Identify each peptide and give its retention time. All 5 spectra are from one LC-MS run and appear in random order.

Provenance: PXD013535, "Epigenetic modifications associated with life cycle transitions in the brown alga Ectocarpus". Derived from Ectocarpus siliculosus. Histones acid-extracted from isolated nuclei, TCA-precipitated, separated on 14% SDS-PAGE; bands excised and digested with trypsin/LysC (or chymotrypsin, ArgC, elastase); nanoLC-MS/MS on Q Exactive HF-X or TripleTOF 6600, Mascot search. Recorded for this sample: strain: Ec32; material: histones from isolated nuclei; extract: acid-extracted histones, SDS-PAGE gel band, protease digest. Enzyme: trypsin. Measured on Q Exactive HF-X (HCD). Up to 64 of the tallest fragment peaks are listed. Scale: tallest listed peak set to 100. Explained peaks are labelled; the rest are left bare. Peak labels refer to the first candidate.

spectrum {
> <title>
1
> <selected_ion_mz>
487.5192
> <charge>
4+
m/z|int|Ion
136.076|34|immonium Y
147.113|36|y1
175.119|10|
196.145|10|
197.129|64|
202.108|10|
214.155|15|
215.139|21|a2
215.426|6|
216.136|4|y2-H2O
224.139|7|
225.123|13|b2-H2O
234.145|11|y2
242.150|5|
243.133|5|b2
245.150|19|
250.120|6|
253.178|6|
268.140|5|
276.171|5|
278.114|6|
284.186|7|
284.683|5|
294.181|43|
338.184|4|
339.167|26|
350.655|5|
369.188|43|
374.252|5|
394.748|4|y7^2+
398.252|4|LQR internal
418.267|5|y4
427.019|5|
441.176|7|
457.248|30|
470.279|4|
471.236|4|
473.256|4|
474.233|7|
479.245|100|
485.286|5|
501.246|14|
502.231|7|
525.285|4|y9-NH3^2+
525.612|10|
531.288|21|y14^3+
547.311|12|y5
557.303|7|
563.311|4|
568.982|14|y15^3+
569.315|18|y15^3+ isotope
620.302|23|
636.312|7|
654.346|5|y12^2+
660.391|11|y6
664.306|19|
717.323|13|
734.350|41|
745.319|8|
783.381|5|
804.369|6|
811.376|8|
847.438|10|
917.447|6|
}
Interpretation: EILQRPGSYDKLEALSK
Reliability: 0.99
RT: 47.9 min

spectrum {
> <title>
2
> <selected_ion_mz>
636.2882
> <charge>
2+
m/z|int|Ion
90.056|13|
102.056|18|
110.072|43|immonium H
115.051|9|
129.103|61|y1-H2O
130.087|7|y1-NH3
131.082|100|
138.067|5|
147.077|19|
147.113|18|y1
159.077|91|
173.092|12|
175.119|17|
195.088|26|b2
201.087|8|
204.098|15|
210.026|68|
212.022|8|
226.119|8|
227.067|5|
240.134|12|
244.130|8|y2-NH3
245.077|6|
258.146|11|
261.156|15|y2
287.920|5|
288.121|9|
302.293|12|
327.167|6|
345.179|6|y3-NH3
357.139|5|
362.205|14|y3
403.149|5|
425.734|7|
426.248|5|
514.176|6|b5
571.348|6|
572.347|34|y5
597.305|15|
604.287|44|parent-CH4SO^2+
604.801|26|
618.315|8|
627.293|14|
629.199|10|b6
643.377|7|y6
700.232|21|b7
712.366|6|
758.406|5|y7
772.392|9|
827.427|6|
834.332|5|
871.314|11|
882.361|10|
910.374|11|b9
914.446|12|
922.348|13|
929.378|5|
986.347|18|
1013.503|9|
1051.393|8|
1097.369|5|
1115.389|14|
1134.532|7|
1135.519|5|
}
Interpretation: HGGM(ox)N(deam)DAPLTNK
Reliability: 0.98
RT: 20.7 min

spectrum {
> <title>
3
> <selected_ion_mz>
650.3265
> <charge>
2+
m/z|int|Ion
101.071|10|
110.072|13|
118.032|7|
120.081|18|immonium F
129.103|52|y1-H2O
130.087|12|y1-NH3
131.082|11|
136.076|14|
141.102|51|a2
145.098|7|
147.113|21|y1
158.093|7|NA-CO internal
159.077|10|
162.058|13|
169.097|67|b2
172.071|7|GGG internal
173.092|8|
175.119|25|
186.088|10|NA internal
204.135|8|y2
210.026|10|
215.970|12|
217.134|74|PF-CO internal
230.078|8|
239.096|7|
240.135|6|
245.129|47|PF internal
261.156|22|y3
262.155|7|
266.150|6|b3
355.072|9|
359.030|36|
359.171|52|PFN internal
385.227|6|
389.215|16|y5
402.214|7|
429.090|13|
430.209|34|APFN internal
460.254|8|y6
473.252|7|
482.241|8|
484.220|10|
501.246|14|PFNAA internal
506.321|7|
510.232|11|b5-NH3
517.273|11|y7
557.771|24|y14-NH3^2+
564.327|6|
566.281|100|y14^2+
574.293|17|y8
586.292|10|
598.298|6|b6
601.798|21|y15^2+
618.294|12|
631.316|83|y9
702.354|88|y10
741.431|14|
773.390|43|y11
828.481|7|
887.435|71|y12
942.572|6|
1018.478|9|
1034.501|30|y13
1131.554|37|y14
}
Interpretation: PAPFNAAGGGAGAGGK
Reliability: 0.99
RT: 32.8 min

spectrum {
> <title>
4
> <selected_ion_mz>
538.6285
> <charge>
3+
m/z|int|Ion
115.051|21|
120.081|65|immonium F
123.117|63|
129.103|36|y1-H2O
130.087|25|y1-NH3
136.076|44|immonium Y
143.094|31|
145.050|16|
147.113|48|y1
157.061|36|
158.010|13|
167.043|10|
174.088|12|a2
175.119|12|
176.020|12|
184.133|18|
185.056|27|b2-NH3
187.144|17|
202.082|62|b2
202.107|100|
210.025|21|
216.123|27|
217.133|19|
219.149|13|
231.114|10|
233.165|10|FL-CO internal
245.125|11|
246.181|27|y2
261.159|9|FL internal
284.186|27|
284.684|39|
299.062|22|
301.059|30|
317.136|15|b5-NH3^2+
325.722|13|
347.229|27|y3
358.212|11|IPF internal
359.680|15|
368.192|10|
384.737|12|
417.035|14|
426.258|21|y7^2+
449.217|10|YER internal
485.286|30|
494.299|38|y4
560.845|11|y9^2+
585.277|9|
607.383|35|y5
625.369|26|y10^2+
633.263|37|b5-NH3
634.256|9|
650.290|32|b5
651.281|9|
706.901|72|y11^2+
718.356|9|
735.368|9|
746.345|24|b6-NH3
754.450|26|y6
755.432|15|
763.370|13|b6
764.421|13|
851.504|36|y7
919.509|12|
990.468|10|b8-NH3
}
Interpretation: SNYERIPFLFTVK
Reliability: 0.99
RT: 71.3 min

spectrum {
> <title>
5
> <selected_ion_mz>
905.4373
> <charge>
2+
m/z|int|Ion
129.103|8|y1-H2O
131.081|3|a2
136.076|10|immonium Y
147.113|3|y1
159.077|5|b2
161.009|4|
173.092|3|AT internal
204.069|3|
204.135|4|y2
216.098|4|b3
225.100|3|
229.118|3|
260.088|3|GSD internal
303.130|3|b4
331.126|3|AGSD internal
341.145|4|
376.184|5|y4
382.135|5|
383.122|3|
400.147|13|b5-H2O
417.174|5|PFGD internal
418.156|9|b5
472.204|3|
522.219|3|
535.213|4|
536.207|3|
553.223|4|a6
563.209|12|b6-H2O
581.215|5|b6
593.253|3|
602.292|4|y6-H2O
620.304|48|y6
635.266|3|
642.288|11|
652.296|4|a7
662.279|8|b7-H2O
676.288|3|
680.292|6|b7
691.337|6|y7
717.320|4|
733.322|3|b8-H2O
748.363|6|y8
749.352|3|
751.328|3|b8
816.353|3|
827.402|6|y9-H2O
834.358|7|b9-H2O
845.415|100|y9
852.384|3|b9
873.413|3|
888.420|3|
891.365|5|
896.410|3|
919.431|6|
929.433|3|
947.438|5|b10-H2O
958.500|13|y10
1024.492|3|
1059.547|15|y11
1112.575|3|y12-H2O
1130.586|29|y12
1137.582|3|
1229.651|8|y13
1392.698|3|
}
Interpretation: SAGSDYVATLPGAPFGDGK
Reliability: 0.99
RT: 69.3 min